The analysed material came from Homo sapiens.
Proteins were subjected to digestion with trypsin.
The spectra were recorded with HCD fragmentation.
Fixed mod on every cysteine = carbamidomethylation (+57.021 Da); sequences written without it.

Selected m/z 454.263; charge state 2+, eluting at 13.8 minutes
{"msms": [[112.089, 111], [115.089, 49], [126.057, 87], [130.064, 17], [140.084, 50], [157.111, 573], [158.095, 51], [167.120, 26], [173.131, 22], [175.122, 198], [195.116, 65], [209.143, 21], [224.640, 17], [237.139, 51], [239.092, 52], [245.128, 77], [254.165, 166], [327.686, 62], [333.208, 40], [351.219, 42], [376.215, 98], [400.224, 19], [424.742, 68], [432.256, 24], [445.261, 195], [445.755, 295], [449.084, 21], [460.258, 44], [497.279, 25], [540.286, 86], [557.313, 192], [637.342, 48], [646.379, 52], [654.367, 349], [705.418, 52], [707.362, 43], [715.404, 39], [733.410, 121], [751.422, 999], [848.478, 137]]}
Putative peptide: RPPPPTSR
Posterior probability: 99%
Other possibilities: none close
PTMs: none; Formula: C39H66N14O11; Monoisotopic mass: 906.5035 Da; Matched intensity: 86%; From protein: Carnosine N-methyltransferase (CARNMT1, Q8N4J0); Position in protein: 6-13; Order not fixed by the main ion series: P5-T6
Fragment annotation: 751.422 y7; 157.111 y1-H2O; 654.367 y6; 445.755 prec-NH3(2+); 175.122 y1; 445.261 prec-H2O(2+); 557.313 y5; 254.165 b2; 733.410 b7; 112.089 R-NH3 immonium; 376.215 y7(2+); 540.286 y5-NH3; 245.128 y2-NH3; 195.116 internal-PP; 327.686 y6(2+); 646.379 b6; 705.418 a7; 158.095 y1-NH3; 237.139 b2-NH3; 637.342 y6-NH3; 460.258 y4; 351.219 b3; 333.208 b3-H2O; 715.404 b7-H2O; 167.120 internal-PP-CO; 224.640 b4(2+)